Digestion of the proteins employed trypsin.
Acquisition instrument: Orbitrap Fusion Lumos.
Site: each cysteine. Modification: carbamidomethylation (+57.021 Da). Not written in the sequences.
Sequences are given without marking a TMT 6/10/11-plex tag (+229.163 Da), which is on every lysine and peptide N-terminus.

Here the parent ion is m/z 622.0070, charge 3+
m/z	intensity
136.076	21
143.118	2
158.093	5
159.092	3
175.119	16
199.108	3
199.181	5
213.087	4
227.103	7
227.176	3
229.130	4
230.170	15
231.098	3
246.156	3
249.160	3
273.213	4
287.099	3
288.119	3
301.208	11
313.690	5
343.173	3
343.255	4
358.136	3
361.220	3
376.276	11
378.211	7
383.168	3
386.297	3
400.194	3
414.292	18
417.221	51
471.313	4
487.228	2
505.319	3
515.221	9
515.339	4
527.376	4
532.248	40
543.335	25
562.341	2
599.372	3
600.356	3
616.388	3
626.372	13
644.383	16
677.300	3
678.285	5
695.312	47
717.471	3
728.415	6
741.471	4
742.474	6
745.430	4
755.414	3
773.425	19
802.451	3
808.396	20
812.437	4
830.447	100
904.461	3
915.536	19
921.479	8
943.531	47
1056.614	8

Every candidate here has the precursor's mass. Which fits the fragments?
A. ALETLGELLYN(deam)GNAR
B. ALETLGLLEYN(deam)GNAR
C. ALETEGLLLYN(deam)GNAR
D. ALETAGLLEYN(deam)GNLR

Best fit: C
Matches (b and y ions) = 13 for A, 9 for B, 15 for C and 5 for D.

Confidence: 99%
Peak assignments: 136.08 [Y immonium]; 158.09 [y1-NH3]; 175.12 [y1]; 199.18 [LL-CO internal]; 213.09 [ET-H2O internal]; 227.18 [LL internal]; 229.13 [y2-NH3]; 230.17 [whole tag]; 231.10 [ET internal]; 246.16 [y2]; 273.21 [a1]; 287.10 [N(deam)GN internal]; 288.12 [TEG internal]; 301.21 [b1]; 343.17 [y3-NH3]; 358.14 [N(deam)GNA internal]; 386.30 [a2]; 400.19 [y4-NH3]; 414.29 [b2]; 417.22 [y4]; 515.22 [y5-NH3]; 515.34 [a3]; 532.25 [y5]; 543.34 [b3]; 616.39 [a4]; 626.37 [b4-H2O]; 644.38 [b4]; 678.29 [y6-NH3]; 695.31 [y6]; 745.43 [a5]; 755.41 [b5-H2O]; 773.43 [b5]; 802.45 [a6]; 808.40 [y7]; 812.44 [b6-H2O]; 830.45 [b6]; 904.46 [y8-NH3]; 915.54 [a7]; 921.48 [y8]; 943.53 [b7]; 1056.61 [b8]